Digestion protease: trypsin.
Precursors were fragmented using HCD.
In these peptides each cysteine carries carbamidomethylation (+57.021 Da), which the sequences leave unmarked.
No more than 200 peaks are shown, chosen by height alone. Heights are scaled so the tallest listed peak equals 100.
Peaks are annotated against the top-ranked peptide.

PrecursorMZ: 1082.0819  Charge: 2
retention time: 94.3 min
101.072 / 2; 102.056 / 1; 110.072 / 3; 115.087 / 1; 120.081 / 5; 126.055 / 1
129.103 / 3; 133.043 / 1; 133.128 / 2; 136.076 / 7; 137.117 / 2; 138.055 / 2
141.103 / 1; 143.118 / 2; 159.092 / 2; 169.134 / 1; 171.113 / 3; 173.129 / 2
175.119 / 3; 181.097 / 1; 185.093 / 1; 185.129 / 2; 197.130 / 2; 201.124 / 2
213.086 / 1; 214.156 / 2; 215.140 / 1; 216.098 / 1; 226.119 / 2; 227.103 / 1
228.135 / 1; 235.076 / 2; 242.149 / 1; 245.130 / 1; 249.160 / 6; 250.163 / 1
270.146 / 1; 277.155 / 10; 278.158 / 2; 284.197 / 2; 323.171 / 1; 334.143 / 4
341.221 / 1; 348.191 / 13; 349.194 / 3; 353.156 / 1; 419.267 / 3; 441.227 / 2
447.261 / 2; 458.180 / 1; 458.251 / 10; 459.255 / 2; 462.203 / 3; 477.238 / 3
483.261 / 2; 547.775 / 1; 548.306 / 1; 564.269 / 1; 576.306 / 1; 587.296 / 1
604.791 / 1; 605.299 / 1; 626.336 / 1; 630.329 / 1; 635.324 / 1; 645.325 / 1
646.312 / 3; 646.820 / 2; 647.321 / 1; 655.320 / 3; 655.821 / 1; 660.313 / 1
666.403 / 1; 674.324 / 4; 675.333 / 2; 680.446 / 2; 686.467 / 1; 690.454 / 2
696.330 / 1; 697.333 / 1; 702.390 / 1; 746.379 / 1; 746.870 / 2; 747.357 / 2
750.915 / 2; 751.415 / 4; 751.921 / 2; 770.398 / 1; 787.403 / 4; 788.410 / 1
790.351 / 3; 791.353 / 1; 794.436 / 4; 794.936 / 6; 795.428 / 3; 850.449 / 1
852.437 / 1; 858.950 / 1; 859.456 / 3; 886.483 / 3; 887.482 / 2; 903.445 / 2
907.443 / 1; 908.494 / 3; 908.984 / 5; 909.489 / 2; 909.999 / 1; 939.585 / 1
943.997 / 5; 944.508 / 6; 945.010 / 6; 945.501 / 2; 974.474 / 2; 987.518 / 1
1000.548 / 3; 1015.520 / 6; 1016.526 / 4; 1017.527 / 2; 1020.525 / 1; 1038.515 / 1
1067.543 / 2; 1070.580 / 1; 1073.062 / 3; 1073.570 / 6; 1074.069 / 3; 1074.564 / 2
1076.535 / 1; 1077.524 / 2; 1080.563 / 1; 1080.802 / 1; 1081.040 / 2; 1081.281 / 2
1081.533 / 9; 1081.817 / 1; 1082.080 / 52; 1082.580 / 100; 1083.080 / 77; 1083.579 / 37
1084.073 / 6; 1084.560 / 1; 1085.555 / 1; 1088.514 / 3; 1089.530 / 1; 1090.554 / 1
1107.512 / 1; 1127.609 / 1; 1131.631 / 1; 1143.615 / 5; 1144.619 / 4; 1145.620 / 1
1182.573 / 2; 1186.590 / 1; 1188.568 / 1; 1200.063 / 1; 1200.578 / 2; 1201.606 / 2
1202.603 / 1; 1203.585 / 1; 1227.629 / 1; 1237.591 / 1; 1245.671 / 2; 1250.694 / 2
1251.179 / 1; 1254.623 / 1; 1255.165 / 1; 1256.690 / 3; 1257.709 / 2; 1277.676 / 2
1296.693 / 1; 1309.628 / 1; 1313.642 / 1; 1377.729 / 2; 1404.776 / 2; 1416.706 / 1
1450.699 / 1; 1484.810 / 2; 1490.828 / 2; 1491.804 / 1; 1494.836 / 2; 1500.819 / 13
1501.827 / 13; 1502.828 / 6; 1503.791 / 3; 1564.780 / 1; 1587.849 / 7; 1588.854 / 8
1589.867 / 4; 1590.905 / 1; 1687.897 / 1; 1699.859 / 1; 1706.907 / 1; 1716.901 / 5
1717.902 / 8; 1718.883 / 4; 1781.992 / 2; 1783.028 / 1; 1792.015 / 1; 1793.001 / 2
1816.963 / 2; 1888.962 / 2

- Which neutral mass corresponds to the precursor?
  The neutral mass is 2162.149 Da, from (m/z − 1.00728) × 2.

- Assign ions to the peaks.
  y1 +R 175.12; y3 +PW 458.25; y4 +E 587.30; y5 +S 674.32; y6 +L 787.40; y7 +V 886.48; y8 +E 1015.52; y9 +K 1143.62; y10 +L 1256.69; y11²⁺ +F 702.39; y12 +P 1500.82; y12²⁺ 750.92; y13 +S 1587.85; y13²⁺ 794.44; y14 +E 1716.90; y14²⁺ 858.95; y15²⁺ +V 908.49; y16²⁺ +A 944.00; y17²⁺ +L 1000.55; b2 +YL 277.16; b3 +A 348.19; b4 +V 447.26; b5 +E 576.31; b11 1277.68; y3-NH3 441.23; y14-NH3 1699.86; y14-NH3²⁺ 850.45; b6-H2O 645.33; b11-H2O²⁺ 630.33; b15-H2O 1687.90; a2 249.16; a4 419.27; a5 548.31; parent-H2O²⁺ 1073.06; parent-NH3²⁺ 1073.57; parent²⁺ 1082.08; internal-AV-CO 143.12; internal-AV 171.11; internal-LS-CO 173.13; internal-SP 185.09; internal-LA 185.13; internal-LS 201.12; internal-EP 227.10; internal-PF 245.13; internal-LAV 284.20; immonium E 102.06; immonium F 120.08; immonium Y 136.08; immonium W 159.09; a2 iso1 250.16; b2 iso1 278.16; b3 iso1 349.19; y3 iso1 459.26; y5 iso1 675.33; y12²⁺ iso1 751.42; y12²⁺ iso2 751.92; y6 iso1 788.41; y13²⁺ iso1 794.94; y7 iso1 887.48; y8 iso1 1016.53; y8 iso2 1017.53; parent-NH3²⁺ iso1 1074.07; parent-NH3²⁺ iso2 1074.56; parent²⁺ iso1 1082.58; parent²⁺ iso2 1083.08; parent²⁺ iso3 1083.58; y9 iso1 1144.62; y9 iso2 1145.62; y12 iso1 1501.83; y12 iso2 1502.83; y13 iso1 1588.85; y13 iso2 1589.87; y14 iso1 1717.90

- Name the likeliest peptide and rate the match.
  YLAVESPFLKEVLSEPWR
Conf.: 99%

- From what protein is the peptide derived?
  Carnitine O-palmitoyltransferase 1, liver isoform (CPT1A, P50416), residues 666 to 683.

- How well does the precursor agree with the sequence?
  Against the calculated m/z of 1082.0779, the error is +3.7 ppm.

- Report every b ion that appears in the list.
  b2, b3, b4, b5 and b11.

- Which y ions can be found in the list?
  y1, y3, y4, y5, y6, y7, y8, y9, y10, y11, y12, y13, y14, y15, y16 and y17.